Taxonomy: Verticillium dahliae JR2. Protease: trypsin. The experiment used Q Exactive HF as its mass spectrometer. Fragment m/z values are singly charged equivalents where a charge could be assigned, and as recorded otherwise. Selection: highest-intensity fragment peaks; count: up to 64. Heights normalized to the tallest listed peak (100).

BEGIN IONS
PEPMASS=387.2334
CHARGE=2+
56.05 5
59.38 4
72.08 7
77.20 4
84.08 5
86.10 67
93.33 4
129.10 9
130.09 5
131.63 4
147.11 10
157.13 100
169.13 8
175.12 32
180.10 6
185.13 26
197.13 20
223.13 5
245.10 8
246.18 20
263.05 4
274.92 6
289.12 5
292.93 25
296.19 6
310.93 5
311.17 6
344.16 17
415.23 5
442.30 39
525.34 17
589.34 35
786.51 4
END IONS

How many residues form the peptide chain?
The peptide has 7 residues.

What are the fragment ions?
y(1) = 147.11, y(2) = 246.18, y(4) = 442.30, y(5) = 589.34, b(2) = 185.13, y(1)-H2O = 129.10, y(1)-NH3 = 130.09, y(5)-CH4SO = 525.34, a(2) = 157.13, internal PV-CO = 169.13, internal PV = 197.13, internal M[Oxidation]P = 245.10, internal PVV = 296.19, internal M[Oxidation]PV = 344.16, imm. V = 72.08, imm. K-NH3 = 84.08, imm. L/I = 86.10

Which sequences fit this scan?
AIM[Oxidation]PVVK [fairly high]

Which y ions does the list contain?
y1, y2, y4 and y5.

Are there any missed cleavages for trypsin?
Count: 0.

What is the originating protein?
ATP-dependent RNA helicase eIF4A (BJF96_g2161, A0A2J8CBQ1), residues 54 to 60.